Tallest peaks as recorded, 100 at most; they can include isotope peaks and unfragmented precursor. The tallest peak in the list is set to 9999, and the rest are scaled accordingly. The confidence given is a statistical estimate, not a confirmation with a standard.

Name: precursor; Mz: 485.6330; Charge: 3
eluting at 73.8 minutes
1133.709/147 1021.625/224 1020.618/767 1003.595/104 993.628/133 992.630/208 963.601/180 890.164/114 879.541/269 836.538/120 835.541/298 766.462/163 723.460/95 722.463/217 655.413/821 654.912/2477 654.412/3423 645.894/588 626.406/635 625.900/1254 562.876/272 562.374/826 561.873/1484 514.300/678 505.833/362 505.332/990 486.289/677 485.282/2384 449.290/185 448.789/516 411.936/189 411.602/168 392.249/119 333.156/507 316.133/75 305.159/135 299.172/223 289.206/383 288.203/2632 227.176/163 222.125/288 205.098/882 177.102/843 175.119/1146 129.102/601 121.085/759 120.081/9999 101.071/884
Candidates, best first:
1) FGQLLLRLPEIR (confidence 99%)
Calculated monoisotopic mass: 1453.8769 Da
Mass error: +0.2 ppm
Bond coverage: 9 of 11
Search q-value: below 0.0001
From protein: Nuclear receptor subfamily 5 group A member 2 (Nr5a2, P45448)
Taxon: Mus musculus
Measured neutral mass: 1453.877 Da
Residues whose order the peaks leave open: R7-L8, P9-E10
Annotation:
mz,ion
101.071,Imm-Q
120.081,Imm-F
121.085,Imm-F M+1
175.119,y1
177.102,a2
205.098,b2
227.176,int. LL
288.203,y2
289.206,y2 M+1
299.172,int. GQL
305.159,a3
316.133,b3-NH3
333.156,b3
392.249,y6 2+
448.789,y7 2+
449.290,y7 2+ M+1
505.332,y8 2+
505.833,y8 2+ M+1
514.300,y4
561.873,y9 2+
562.374,y9 2+ M+1
562.876,y9 2+ M+2
625.900,y10 2+
626.406,y10 2+ M+1
645.894,y11-NH3 2+
654.412,y11 2+
654.912,y11 2+ M+1
655.413,y11 2+ M+2
766.462,y6-NH3
879.541,y7-NH3
992.630,y8-NH3
993.628,y8-NH3 M+1

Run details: The sample was obtained from Mus musculus. Protease for the digest: trypsin. MS instrument: Q Exactive HF-X | fragmentation: HCD.